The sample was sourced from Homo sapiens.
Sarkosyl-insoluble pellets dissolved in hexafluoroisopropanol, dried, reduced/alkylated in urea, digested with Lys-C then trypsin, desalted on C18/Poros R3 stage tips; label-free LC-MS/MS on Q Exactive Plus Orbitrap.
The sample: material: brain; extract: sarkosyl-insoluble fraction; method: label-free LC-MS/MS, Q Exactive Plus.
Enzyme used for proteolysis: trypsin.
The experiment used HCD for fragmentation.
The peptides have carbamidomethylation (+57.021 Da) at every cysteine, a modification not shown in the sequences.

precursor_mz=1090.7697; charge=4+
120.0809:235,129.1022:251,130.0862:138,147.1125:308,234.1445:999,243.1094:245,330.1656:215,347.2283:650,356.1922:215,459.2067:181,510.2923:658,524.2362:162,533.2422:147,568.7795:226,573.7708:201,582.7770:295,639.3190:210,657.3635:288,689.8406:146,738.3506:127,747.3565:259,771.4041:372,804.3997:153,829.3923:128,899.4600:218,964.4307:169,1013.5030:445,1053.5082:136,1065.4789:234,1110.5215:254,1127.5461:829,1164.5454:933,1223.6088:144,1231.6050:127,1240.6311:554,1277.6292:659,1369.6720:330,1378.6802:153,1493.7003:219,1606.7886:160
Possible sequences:
  FDALRNSCTVITDLEEQLNQLTEDNAELNNQNFYLSK 99%
Chemical formula: C186H291N51O68S; Theoretical neutral mass: 4359.0601 Da; Precursor error: -2.4 ppm; Share of listed intensity explained: 94%; Backbone bonds with an ion: 20 of 36; Organism: Homo sapiens; Stretches of unproven order: F1-S7, E15-L18, N19-A26
Peak assignments:
234.1445,y2
1164.5454,b10
1127.5461,y9
1277.6292,b11
510.2923,y4
347.2283,y3
1240.6311,y10
1013.5030,y8
771.4041,y6
1369.6720,y11
147.1125,y1
582.7770,b10++
657.3635,y5
747.3565,b13++
129.1022,y1-H2O
243.1094,int. NQ
120.0809,imm(F)
1065.4789,b9
1493.7003,b13
899.4600,y7
330.1656,int. ITD
356.1922,int. QLN
639.3190,b11++
573.7708,b10-H2O++
459.2067,int. TDLE
964.4307,b8
524.2362,b9-H2O++
1606.7886,b14
804.3997,b7
1378.6802,b12
533.2422,b9++
689.8406,b12++
1223.6088,y10-NH3
130.0862,y1-NH3
1053.5082,b18++
738.3506,b13-H2O++